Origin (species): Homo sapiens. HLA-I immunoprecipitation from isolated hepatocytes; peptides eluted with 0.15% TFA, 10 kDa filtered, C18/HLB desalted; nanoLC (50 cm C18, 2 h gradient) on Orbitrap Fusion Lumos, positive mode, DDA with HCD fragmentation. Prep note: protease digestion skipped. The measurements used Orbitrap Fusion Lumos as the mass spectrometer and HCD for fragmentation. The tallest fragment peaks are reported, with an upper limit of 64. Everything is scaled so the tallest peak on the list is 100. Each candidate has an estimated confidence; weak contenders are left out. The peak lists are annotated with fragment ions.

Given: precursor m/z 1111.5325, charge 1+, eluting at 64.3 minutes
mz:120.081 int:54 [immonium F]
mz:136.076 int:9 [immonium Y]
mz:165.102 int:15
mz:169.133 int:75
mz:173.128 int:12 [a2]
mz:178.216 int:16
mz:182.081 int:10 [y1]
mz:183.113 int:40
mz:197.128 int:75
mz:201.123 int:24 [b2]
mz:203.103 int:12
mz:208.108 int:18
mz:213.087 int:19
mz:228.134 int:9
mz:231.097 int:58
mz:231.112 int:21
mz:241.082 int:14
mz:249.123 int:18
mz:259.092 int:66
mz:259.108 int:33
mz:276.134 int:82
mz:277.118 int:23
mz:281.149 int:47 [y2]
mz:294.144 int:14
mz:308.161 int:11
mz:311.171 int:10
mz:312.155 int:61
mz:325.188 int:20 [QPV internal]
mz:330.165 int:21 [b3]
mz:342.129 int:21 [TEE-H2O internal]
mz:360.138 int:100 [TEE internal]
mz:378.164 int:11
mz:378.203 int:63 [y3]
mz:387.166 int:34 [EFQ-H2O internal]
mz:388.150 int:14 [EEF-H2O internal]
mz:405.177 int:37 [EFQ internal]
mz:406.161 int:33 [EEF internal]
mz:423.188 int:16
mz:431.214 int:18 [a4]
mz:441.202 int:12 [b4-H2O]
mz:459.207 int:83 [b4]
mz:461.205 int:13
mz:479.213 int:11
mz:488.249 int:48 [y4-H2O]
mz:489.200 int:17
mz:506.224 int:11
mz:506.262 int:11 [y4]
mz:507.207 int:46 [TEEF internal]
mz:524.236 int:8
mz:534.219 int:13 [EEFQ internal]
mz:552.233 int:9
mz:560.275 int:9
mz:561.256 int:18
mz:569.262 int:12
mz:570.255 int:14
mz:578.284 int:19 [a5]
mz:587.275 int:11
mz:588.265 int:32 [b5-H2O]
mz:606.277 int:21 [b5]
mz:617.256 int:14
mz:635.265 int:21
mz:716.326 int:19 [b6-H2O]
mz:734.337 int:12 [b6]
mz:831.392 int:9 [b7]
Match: VTEEFQPVY
Match probability: 99%
Lower-ranked matches: -
Modified residues: none | Formula: C52H74N10O17 | Calculated mass: 1110.5233 Da | Backbone bonds with an ion: 7 of 8 | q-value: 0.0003 | Protein: Integrin beta-1 (ITGB1, P05556) | Species: Homo sapiens | Observed mass: 1110.525 Da | Order not fixed by the main ion series: V1-T2